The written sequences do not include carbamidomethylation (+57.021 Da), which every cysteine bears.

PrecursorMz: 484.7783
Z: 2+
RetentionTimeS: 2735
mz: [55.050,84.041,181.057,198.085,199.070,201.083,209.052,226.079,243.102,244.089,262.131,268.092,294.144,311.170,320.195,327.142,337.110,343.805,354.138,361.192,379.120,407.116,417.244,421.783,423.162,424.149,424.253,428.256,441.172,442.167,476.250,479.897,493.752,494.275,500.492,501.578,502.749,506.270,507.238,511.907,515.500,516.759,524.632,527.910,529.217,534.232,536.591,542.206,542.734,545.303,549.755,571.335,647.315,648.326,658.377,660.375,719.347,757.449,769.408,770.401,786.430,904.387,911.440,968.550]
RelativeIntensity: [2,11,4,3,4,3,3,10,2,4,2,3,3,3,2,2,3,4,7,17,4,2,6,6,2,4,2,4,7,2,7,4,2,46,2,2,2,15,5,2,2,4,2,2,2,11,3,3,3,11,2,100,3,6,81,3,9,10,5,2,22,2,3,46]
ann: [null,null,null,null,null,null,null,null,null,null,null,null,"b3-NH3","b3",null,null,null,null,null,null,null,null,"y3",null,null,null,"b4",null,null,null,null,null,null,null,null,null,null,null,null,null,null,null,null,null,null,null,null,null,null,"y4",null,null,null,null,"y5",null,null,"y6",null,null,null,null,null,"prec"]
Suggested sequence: NPVLQEIR
Match confidence: 0.98
Modified residues: none | Formula: C42H73N13O13 | Error: -3.1 ppm | Share of listed intensity explained: 29% | Bonds covered: 4 of 7 | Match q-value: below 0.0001 | Species: Cuniculiplasma divulgatum

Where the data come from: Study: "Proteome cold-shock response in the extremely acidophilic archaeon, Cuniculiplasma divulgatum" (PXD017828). The sample was prepared from Cuniculiplasma divulgatum. Protease for the digest: trypsin.